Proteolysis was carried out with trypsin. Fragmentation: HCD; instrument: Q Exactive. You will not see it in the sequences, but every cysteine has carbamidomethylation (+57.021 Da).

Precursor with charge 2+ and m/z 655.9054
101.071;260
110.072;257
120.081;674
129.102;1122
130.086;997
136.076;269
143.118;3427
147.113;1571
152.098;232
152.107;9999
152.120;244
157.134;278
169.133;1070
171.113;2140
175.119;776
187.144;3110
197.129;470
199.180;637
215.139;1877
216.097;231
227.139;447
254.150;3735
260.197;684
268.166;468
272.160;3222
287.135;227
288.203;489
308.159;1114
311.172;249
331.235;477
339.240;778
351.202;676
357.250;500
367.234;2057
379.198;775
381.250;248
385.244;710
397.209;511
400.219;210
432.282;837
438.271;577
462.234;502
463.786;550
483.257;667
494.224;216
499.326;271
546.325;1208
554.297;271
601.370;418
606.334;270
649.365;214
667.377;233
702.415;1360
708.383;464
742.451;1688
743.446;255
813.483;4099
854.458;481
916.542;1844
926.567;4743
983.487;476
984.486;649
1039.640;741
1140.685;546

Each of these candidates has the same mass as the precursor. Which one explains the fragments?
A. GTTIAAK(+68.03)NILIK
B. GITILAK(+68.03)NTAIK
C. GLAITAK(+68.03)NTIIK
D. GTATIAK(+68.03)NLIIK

The answer is B, GITILAK(+68.03)NTAIK. How many b and y ions match? 2 for A, 12 for B, 4 for C and 2 for D.

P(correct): 99%
Identified fragments:
mz,ion
129.102,y1-H2O
130.086,y1-NH3
143.118,a2
147.113,y1
171.113,b2
187.144,int. IT-CO
197.129,int. IT-H2O
215.139,int. IT
216.097,int. NT
254.150,b3-H2O
260.197,y2
268.166,int. AK(+68.03)
272.160,b3
287.135,int. NTA
311.172,int. K(+68.03)N
331.235,y3
357.250,a4
367.234,b4-H2O
381.250,int. LAK(+68.03)
385.244,b4
400.219,int. NTAI
432.282,y4
463.786,y8 2+
483.257,int. AK(+68.03)NT
546.325,y5
742.451,y6
813.483,y7
926.567,y8